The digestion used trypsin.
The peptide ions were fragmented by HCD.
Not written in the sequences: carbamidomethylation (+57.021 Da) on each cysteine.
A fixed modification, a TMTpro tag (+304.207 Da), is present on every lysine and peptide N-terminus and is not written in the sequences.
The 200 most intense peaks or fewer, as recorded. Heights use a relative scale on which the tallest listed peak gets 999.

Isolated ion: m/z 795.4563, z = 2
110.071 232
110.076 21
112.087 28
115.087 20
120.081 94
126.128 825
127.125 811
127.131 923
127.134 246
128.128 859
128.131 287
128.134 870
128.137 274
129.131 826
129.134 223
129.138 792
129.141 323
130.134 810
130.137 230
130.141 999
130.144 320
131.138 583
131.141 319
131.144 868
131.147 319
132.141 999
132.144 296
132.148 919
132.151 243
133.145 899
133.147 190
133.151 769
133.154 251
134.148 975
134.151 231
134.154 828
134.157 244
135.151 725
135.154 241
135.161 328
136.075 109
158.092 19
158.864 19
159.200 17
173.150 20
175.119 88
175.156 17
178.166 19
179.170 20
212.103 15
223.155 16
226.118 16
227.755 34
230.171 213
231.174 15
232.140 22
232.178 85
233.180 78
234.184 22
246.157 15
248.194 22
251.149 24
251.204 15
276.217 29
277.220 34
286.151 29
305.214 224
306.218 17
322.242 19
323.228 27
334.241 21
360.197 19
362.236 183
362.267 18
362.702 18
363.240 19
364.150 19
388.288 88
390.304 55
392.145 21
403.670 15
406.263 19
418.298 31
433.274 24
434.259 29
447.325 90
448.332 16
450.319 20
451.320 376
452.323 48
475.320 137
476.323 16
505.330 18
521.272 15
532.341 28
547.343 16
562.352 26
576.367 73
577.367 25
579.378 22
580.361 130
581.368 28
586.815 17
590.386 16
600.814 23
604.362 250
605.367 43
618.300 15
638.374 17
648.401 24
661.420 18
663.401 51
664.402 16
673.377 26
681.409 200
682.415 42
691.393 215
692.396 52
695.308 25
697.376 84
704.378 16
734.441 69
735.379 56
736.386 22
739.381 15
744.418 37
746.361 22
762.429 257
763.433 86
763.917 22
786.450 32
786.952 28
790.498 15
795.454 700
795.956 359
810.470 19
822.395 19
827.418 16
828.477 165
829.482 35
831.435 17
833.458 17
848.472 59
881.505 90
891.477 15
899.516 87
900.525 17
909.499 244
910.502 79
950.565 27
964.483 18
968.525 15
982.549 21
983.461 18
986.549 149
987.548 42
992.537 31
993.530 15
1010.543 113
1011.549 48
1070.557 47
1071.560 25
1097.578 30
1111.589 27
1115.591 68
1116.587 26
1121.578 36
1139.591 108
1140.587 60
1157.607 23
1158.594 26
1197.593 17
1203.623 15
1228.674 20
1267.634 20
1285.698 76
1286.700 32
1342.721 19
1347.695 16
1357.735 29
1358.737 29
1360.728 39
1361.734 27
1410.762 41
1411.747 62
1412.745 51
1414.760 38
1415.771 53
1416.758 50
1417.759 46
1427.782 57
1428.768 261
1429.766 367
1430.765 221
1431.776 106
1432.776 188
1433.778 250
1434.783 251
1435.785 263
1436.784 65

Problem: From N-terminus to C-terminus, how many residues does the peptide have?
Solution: 9 residues.

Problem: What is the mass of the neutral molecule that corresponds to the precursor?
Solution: 1588.898 Da, obtained as 2 × (m/z − 1.00728).

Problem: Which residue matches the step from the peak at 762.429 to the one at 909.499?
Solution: The residue mass of phenylalanine (F) is 147.068, which matches the gap of 147.070.

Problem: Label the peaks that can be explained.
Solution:
130.141: reporter
132.141: reporter
134.148: reporter
127.131: reporter
132.148: reporter
133.145: reporter
128.134: reporter
131.144: reporter
128.128: reporter
134.154: reporter
129.131: reporter
126.128: reporter
127.125: reporter
130.134: reporter
129.138: reporter
133.151: reporter
135.151: reporter
795.454: precursor++
131.138: reporter
451.320: y(1)
795.956: precursor++ isotope
135.161: reporter
129.141: reporter
130.144: reporter
131.141: reporter
131.147: reporter
132.144: reporter
128.131: reporter
128.137: reporter
762.429: b(5)
133.154: reporter
604.362: b(3)
127.134: reporter
909.499: b(6)
134.157: reporter
132.151: reporter
135.154: reporter
134.151: reporter
130.137: reporter
305.214: cleaved tag
129.134: reporter
691.393: b(4)
681.409: y(3)
133.147: reporter
362.236: b(1)
828.477: y(4)
986.549: y(6)
475.320: b(2)
580.361: y(2)
1010.543: b(7)
1139.591: b(8)
120.081: immonium F
881.505: y(5)-H2O
447.325: a(2)
899.516: y(5)
763.433: b(5) isotope
910.502: b(6) isotope
576.367: a(3)
734.441: a(5)
1115.591: y(7)
1140.587: b(8) isotope
692.396: b(4) isotope
663.401: y(3)-H2O
1011.549: b(7) isotope
452.323: y(1) isotope
605.367: b(3) isotope
682.415: y(3) isotope
987.548: y(6) isotope
744.418: b(5)-H2O
1121.578: b(8)-H2O
829.482: y(4) isotope
786.450: precursor-H2O++
992.537: b(7)-H2O
1097.578: y(7)-H2O
786.952: precursor-H2O++ isotope
581.368: y(2) isotope
1111.589: a(8)
673.377: b(4)-H2O
1116.587: y(7) isotope
562.352: y(2)-H2O
577.367: a(3) isotope
982.549: a(7)
334.241: a(1)
1228.674: y(8)
810.470: y(4)-H2O
363.240: b(1) isotope
900.525: y(5) isotope
306.218: cleaved tag isotope
664.402: y(3)-H2O isotope
476.323: b(2) isotope
448.332: a(2) isotope

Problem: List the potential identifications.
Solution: GLESAFTEK - high, 99%

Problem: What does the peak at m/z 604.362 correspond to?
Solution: The peak at m/z 604.362 is b(3): the first 3 residues (GLE), charge 1+.